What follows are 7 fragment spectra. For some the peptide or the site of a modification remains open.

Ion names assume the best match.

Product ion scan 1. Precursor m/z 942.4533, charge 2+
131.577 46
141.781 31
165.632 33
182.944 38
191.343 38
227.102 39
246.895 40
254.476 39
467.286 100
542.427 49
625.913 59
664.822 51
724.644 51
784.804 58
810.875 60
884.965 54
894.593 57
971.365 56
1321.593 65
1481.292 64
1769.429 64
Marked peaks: -
Proposed peptide: no peptide assigned

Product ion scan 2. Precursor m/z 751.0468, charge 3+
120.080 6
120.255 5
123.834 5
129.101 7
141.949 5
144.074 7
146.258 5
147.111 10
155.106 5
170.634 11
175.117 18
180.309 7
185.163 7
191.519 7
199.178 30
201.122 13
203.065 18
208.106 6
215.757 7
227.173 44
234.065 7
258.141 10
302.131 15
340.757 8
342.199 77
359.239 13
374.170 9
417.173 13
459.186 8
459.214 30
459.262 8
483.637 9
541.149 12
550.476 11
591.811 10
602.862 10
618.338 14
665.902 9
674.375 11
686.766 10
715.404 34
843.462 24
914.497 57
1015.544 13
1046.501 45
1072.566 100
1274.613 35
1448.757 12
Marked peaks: -
Proposed peptide: no confident match

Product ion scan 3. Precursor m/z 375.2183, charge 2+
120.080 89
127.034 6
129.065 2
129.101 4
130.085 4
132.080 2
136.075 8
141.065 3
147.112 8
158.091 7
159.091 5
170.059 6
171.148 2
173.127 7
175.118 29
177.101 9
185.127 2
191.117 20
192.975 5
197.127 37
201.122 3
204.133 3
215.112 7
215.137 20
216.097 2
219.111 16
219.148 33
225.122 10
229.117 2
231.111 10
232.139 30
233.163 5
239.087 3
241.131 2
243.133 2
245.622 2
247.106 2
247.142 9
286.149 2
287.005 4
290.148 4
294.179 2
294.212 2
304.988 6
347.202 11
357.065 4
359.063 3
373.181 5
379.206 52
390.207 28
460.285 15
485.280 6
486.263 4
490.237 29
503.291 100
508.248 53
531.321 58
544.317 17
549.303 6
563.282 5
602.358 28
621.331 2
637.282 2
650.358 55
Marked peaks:
175.118	y1+ +R
347.202	y3+ +AT
460.285	y4+ +L
531.321	y5+ +A
602.358	y6+ +A
219.111	b2+ +FA
290.148	b3+ +A
158.091	y1-NH3+
191.117	a2+
120.080	immonium F
Proposed peptide: FAALATR
Match confidence: 75%
Competing matches: another sequence or form, 25%

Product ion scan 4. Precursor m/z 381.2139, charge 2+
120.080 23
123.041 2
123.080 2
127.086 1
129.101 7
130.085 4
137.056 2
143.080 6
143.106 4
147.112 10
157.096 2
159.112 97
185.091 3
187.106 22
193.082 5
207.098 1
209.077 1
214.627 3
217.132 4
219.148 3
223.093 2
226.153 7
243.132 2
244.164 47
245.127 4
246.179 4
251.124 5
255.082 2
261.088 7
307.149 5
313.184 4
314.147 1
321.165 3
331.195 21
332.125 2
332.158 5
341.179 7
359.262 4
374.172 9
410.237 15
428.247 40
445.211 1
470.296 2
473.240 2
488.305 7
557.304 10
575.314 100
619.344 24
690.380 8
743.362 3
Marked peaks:
147.112	y1+ +K
246.179	y2+ +V
359.262	y3+ +L
488.305	y4+ +E
619.344	y5+ +M
690.380	y6+ +A
143.080	b2+ +AA
129.101	y1-H2O+
130.085	y1-NH3+
470.296	y4-H2O+
Proposed peptide: AAMELVK
Match confidence: 90%

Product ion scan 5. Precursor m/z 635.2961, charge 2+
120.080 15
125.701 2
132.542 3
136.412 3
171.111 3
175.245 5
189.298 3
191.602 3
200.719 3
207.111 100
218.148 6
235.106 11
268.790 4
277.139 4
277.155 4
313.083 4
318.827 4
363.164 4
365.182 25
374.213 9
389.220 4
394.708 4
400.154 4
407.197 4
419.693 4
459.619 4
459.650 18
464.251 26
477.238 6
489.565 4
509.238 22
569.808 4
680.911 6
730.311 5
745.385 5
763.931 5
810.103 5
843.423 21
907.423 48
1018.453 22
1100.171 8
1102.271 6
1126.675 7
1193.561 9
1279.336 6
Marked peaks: -
Proposed peptide: unidentified

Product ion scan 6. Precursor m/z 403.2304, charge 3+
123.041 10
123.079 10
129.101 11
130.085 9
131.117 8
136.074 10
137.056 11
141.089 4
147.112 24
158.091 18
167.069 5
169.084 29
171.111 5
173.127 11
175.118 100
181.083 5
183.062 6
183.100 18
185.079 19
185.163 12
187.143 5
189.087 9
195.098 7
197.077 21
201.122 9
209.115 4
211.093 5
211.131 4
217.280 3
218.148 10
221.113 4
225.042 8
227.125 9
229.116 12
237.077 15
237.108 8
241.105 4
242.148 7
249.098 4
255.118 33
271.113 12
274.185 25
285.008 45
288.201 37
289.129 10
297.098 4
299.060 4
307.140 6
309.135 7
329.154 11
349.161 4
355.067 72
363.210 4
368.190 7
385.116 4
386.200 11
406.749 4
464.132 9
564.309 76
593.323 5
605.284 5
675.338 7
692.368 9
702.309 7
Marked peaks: -
Proposed peptide: unknown

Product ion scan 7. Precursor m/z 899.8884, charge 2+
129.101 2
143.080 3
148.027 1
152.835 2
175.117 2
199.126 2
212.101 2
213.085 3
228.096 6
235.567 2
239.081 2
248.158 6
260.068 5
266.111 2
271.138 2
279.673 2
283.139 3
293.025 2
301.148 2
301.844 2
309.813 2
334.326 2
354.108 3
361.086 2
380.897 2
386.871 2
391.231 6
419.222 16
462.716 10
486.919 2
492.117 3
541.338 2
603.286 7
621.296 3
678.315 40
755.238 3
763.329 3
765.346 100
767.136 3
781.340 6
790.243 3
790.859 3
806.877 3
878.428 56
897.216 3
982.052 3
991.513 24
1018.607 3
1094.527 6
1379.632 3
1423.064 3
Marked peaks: -
Proposed peptide: not identified

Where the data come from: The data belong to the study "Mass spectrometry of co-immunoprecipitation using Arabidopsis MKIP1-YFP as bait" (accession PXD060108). Organism of origin: Arabidopsis thaliana. The peptides result from digestion with trypsin. Mass spectrometer: Q Exactive. Processing: isotope clusters collapsed and converted to charge 1; other peaks left as measured.